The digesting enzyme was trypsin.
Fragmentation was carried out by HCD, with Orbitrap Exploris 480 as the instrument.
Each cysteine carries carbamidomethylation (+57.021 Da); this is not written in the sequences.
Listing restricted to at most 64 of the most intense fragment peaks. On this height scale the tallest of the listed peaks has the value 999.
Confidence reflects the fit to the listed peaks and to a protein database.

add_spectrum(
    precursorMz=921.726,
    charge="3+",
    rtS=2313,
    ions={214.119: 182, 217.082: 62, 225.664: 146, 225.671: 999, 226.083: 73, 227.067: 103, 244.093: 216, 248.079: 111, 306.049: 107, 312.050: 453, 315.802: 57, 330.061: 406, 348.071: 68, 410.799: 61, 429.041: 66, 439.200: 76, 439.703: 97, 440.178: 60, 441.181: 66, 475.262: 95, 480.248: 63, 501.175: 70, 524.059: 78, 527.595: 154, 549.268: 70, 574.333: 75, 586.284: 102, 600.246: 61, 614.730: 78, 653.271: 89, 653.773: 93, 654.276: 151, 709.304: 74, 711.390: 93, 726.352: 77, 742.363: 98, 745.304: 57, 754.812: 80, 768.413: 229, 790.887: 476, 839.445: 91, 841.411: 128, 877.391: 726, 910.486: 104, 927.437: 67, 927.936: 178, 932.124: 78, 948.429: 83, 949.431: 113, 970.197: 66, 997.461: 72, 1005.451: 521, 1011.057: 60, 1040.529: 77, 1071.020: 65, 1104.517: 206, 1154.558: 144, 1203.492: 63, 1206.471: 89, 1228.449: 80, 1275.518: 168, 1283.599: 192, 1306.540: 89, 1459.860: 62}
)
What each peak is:
214.119  b2
439.200  y8++
501.175  internal PACGD
549.268  y5
600.246  internal PACGDV
709.304  y6
877.391  y8
948.429  y9
1005.451  y10
1104.517  y11
1203.492  y23++
1228.449  b11
1275.518  y25++
Possible identities:
- NVGSFDNNDENVGSGMVGAPACGDVMK with a sodium ion in place of a proton (+21.982 Da) (unlocalised) - 0.40
Observed mass: 2762.156 Da